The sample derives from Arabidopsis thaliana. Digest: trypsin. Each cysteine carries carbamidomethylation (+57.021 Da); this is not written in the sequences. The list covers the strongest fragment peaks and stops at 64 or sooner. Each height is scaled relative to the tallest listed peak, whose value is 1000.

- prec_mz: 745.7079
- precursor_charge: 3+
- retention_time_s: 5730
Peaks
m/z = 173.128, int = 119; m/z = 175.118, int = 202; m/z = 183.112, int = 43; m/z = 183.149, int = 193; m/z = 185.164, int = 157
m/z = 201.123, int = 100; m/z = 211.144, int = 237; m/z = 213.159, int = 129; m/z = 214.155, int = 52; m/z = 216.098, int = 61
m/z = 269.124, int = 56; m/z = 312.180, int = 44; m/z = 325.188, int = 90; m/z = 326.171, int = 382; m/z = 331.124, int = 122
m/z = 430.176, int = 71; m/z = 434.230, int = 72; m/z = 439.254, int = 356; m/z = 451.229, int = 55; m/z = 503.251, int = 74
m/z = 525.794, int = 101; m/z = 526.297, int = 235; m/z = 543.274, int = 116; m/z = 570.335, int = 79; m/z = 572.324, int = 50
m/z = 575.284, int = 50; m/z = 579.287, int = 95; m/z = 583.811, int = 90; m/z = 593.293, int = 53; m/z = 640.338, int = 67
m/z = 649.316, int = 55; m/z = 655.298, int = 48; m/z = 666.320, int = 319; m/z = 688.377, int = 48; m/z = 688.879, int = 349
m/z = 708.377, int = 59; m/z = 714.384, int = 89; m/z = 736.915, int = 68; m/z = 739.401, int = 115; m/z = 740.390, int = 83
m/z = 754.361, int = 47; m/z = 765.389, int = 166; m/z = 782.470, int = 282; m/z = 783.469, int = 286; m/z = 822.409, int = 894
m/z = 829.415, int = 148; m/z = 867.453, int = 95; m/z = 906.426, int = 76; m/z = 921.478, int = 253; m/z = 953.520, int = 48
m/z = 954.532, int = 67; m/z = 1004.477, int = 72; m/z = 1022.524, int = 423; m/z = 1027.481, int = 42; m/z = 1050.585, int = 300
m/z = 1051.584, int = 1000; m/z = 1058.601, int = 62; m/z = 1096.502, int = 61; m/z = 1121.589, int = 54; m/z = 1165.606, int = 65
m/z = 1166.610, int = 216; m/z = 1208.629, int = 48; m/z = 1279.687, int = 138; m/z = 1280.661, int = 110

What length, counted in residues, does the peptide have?
Length: 20 residues.

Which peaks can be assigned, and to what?
175.118: y1 +R
451.229: y3 +FE
579.287: y4 +Q
666.320: y5 +S
765.389: y6 +V
822.409: y7 +G
921.478: y8 +V
1022.524: y9 +T
1121.589: y10 +V
1208.629: y11 +S
213.159: b2 +LV
543.274: b5 +SQD
739.401: b7 +PV
867.453: b8 +Q
1027.481: b9 +C
503.251: y9-NH3^2
1096.502: b10-H2O
185.164: a2
325.188: PVQ internal
331.124: SQD internal

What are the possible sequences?
1. LVSQDPVQCSVTVGVSQFER, high, 99%